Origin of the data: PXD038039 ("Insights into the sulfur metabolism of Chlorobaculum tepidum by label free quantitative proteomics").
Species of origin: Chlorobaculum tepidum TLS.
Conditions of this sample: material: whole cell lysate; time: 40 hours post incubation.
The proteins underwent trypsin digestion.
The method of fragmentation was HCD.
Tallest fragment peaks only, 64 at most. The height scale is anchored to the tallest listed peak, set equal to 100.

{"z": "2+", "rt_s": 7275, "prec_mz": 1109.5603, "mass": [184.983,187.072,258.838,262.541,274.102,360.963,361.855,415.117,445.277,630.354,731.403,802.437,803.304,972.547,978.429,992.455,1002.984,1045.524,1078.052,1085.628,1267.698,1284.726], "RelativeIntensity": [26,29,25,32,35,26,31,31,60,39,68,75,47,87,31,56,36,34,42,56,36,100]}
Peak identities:
* 187.072 = int(GE)
* 274.102 = b3
* 445.277 = y4
* 630.354 = y6
* 731.403 = y7
* 802.437 = y8
* 803.304 = b8-H2O
* 972.547 = y10
* 1085.628 = y11
* 1267.698 = y13-NH3
* 1284.726 = y13
Putative peptide: SGETEDTTIAQIAVATNAGQIK 90%
Theoretical neutral mass: 2217.1125 Da; Precursor mass error: -2.9 ppm; Explained intensity: 63%; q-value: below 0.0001; Protein match: Enolase 2 (eno2, Q8KG25); Taxon: Chlorobaculum tepidum; Neutral mass: 2217.106 Da; Residues whose order the peaks leave open: S1-E3, T4-I9, A10-Q11, A13-V14, N17-A18, G19-K22